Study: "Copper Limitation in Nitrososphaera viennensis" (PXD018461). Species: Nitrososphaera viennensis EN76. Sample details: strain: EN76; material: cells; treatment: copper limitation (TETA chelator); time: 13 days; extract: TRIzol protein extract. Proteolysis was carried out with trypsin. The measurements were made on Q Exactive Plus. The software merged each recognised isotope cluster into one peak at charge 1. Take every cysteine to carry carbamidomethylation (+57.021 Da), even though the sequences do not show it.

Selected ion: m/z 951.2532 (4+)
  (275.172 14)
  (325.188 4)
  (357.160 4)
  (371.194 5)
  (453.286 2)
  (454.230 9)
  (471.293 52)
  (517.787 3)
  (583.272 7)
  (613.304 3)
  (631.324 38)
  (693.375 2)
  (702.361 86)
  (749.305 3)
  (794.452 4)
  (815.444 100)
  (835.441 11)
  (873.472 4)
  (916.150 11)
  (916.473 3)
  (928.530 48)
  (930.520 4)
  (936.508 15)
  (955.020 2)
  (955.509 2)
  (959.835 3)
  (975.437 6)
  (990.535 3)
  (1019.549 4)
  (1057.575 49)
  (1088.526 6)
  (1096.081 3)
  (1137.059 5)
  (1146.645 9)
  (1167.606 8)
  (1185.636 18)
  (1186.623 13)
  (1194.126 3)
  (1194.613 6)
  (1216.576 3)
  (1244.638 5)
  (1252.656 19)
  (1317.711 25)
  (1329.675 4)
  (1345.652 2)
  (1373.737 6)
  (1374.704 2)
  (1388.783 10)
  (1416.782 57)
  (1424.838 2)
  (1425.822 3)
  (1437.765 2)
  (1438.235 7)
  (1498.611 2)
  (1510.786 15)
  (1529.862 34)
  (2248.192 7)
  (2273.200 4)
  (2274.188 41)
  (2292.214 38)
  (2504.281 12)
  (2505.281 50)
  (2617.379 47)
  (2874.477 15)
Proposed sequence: KPYRFPFPLGNVLGGGAHAGPGTPDIQEILACPVGAK (confident, 99%)
Modifications: only the fixed ones
Theoretical neutral mass: 3800.9825 Da
Mass error: +0.3 ppm
Share of listed intensity explained: 81%
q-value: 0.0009
From protein: Enolase (eno, A0A060HIS3)
Protein's organism: Nitrososphaera viennensis
Order taken from the database: K1-F7, P8-L9, G10-N11, G14-H18, G20-G22, P24-D25, P33-V34, G35-K37
What each peak is:
mz,ion
275.172,y3
325.188,int PVGA
357.160,int CPV
371.194,int IQE
454.230,int PDIQ
471.293,y5
583.272,int PDIQE
631.324,y6
702.361,y7
815.444,y8
835.441,b25 3+
928.530,y9
936.508,b7
955.020,b18 2+
990.535,b19 2+
1057.575,y10
1096.081,b22 2+
1137.059,y24 2+
1146.645,b9
1167.606,y11-H2O
1185.636,y11
1252.656,b25 2+
1317.711,b11
1388.783,a12
1416.782,b12
1510.786,y14
1529.862,b13
2274.188,b23-H2O
2292.214,b23
2504.281,b25
2617.379,b26
2874.477,b28